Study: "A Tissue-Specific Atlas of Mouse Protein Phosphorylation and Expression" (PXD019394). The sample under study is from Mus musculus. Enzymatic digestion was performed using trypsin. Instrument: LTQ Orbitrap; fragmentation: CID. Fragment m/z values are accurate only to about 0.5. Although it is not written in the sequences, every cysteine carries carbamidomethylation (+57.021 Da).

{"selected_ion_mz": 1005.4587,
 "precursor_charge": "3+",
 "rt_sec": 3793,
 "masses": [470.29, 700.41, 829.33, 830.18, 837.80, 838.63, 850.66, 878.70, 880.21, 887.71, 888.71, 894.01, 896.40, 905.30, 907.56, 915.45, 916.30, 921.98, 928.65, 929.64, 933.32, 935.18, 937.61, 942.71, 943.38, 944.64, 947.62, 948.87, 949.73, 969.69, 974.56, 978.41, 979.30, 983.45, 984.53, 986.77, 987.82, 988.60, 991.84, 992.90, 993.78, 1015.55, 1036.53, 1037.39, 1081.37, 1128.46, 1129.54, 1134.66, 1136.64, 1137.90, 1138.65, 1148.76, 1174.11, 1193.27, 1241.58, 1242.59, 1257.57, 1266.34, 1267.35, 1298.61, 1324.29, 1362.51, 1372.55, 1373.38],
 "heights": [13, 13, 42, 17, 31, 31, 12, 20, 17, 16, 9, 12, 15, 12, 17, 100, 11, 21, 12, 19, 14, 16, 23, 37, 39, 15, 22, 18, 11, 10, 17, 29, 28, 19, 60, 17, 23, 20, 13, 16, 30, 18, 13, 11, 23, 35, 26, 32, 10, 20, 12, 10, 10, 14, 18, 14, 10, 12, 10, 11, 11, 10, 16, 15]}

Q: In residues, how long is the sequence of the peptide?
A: 27 residues long.

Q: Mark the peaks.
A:
mz,ion
470.29,y4
700.41,y6 +DD
829.33,y7 +E
1015.55,y9 +SV
1128.46,y10 +L
1241.58,y11 +I
850.66,y15++
907.56,y16++ +N
1266.34,y22++
915.45,y24+++ +PD
983.45,b9
837.80,b15++
830.18,y7 M+1
1129.54,y10 M+1
1242.59,y11 M+1

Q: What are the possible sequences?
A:
1. LGTPDEQLEM[Oxidation]ANCQAVILSVEDDTGHR | high, 90%